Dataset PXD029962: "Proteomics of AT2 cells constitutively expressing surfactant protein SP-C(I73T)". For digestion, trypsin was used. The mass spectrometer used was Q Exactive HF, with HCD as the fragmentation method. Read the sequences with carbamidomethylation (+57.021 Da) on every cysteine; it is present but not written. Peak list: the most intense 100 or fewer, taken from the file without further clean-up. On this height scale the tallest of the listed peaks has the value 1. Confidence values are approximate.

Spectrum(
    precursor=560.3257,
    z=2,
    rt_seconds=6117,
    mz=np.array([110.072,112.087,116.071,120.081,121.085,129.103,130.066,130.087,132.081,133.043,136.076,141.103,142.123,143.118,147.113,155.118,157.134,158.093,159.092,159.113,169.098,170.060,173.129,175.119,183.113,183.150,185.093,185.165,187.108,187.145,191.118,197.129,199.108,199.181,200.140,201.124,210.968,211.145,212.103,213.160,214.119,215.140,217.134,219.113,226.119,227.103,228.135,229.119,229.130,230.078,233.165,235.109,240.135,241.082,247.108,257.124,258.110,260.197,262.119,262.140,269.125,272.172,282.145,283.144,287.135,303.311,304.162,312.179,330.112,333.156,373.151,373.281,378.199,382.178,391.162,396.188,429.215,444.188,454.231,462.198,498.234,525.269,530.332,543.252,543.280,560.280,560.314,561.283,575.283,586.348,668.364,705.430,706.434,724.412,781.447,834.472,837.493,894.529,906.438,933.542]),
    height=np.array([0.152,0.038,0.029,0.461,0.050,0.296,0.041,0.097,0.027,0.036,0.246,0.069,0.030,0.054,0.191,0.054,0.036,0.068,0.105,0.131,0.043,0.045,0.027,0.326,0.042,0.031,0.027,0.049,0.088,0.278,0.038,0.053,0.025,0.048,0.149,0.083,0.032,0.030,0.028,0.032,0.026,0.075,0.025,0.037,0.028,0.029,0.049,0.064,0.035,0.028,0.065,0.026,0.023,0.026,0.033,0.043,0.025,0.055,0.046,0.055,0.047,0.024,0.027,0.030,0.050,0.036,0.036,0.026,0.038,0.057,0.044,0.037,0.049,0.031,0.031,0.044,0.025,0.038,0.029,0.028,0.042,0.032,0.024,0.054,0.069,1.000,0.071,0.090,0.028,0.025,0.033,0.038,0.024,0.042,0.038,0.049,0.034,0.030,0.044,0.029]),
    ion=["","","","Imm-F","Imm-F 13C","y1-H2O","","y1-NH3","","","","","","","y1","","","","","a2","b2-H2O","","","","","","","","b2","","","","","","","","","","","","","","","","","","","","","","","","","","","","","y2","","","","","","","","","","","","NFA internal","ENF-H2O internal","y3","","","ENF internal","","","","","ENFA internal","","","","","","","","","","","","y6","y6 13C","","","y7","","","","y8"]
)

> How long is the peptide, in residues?
Number of residues: 10.

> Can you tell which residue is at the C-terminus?
The residue is lysine (K).

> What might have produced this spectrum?
VSVENFALLK
ID confidence: very strong

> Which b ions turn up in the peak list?
b2.

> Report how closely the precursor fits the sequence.
Calculated m/z: 560.3241; error: +2.9 ppm.